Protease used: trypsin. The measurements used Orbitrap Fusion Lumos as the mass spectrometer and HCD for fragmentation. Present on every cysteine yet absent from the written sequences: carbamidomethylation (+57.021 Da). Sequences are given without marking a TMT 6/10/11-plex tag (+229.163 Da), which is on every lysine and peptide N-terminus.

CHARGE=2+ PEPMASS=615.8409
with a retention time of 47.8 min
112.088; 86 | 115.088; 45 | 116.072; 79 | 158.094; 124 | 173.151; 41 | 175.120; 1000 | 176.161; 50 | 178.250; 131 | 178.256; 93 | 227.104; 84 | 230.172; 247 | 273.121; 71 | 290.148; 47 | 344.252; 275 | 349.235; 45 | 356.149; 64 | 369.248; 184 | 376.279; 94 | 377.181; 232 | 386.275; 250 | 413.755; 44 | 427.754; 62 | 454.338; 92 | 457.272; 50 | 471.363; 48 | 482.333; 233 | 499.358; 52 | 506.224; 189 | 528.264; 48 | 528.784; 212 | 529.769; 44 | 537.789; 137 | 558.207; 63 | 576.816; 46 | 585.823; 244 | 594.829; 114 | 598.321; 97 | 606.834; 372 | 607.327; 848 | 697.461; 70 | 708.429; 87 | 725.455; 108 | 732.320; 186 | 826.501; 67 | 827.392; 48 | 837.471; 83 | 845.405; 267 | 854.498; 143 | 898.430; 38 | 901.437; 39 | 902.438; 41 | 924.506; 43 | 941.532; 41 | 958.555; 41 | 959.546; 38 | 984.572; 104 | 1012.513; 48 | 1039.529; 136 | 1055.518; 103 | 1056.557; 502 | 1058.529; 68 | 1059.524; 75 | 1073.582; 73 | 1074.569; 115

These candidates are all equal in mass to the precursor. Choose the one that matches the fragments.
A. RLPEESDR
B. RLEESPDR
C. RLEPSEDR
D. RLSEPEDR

The answer is A, RLPEESDR.

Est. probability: 99%
Peak assignments: 112.088 (imm R-NH3), 158.094 (y1-NH3+), 175.120 (y1+), 227.104 (internal PE), 230.172 (cleaved tag), 273.121 (y2-NH3+), 290.148 (y2+), 356.149 (internal PEE), 377.181 (y3+), 386.275 (b1+), 427.754 (b5++), 471.363 (a2+), 482.333 (b2-NH3+), 499.358 (b2+), 506.224 (y4+), 528.784 (b7++), 558.207 (internal PEESD), 606.834 (parent-H2O++), 607.327 (parent-NH3++), 697.461 (a4+), 708.429 (b4-NH3+), 725.455 (b4+), 732.320 (y6+), 826.501 (a5+), 827.392 (y7-H2O+), 837.471 (b5-NH3+), 845.405 (y7+), 854.498 (b5+), 924.506 (b6-NH3+), 941.532 (b6+), 1039.529 (b7-NH3+), 1056.557 (b7+)